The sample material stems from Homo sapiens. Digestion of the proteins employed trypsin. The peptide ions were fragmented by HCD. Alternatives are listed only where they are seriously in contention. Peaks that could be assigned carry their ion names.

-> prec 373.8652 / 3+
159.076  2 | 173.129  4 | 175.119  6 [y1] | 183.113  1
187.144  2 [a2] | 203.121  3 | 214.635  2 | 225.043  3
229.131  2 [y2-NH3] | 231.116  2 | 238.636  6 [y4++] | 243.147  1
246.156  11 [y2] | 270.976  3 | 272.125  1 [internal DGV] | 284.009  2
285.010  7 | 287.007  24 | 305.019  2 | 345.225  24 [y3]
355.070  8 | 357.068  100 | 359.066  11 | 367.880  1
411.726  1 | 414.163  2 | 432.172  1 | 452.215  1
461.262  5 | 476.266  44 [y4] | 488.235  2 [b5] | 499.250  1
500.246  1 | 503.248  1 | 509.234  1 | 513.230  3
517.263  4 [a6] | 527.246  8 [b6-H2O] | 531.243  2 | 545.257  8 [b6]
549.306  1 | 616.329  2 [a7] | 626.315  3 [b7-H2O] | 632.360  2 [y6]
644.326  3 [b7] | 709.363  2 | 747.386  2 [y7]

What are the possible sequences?
ITGTDGVMVAR 0.99

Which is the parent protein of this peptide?
tRNA-dihydrouridine(20a/20b) synthase [NAD(P)+]-like (DUS4L, O95620), residues 231 to 241.

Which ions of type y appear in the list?
y1, y2, y3, y4, y6 and y7.

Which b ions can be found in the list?
b5, b6 and b7.

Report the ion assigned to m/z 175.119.
What appears at m/z 175.119 is y1, namely the last residue (R), charge 1+.